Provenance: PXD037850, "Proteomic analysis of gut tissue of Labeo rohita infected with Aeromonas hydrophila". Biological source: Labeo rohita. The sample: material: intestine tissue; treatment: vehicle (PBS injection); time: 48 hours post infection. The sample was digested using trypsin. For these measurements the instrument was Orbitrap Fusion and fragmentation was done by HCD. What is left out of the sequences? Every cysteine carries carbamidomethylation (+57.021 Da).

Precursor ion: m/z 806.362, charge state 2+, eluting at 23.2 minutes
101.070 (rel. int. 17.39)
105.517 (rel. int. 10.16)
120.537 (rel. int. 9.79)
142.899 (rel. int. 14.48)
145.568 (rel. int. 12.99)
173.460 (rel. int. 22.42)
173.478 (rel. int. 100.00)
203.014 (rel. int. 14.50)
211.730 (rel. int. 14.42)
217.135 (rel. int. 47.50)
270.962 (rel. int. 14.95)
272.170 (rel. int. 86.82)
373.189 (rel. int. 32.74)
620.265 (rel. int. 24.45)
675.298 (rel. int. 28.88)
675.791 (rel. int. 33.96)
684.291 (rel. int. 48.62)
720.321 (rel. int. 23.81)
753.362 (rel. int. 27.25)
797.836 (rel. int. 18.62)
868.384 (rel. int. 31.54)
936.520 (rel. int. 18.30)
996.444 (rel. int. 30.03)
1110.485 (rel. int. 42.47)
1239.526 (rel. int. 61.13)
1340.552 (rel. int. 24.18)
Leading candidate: MLQENQDQSHEPR (99%)
Mods: none
Neutral mass: 1610.709 Da
Order not shown by the fragments: M1-L2, Q8-E11, P12-R13
Fragment assignments:
* 272.17 = y2 +PR
* 753.36 = y6
* 868.38 = y7 +D
* 996.44 = y8 +Q
* 1110.49 = y9 +N
* 1239.53 = y10 +E
* 620.27 = y10++
* 684.29 = y11++ +Q
* 373.19 = b3 +MLQ
* 1340.55 = b11
* 675.30 = y11-H2O++
* 675.79 = y11-NH3++
* 217.14 = a2
* 797.84 = p-NH3++
* 101.07 = imm(Q)